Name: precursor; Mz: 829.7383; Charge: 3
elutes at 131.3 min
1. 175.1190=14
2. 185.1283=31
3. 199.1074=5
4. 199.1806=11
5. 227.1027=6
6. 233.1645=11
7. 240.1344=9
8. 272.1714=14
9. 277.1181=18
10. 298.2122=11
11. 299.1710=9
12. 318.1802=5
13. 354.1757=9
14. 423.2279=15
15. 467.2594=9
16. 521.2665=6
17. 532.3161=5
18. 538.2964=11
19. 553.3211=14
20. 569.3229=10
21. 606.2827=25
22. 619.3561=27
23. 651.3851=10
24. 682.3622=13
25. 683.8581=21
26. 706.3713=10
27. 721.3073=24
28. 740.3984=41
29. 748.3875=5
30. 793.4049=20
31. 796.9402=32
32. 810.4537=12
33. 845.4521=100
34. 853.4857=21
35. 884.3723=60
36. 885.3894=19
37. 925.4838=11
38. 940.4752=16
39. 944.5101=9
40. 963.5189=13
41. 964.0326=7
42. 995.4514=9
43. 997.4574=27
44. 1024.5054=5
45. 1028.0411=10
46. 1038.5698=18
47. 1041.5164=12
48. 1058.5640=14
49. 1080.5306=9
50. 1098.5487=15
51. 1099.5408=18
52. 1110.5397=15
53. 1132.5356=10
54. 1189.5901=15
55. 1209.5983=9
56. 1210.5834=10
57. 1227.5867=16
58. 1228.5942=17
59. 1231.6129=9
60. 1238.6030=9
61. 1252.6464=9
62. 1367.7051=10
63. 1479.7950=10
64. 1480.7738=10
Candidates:
1) AVFEPFGTVDSVQLIYDSETNR | probable
Formula: C111H167N27O38 | Error: -1.4 ppm | Bond coverage: 8 of 21 | Source protein: RRM domain-containing protein (NEMVEDRAFT_v1g216000, A7SQW0) | Location: 233-254 | Neutral mass: 2486.193 Da
Fragment assignments:
- y7, 884.3723
- y8, 997.4574
- y5, 606.2827
- y6, 721.3073
- y9, 1110.5397
- y1, 175.1190
- b11-H2O, 1132.5356
- y10, 1238.6030
- b3, 318.1802

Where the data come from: The biological material was derived from Nematostella vectensis. Protease used: trypsin. Mass spectrometer Q Exactive, fragmentation HCD.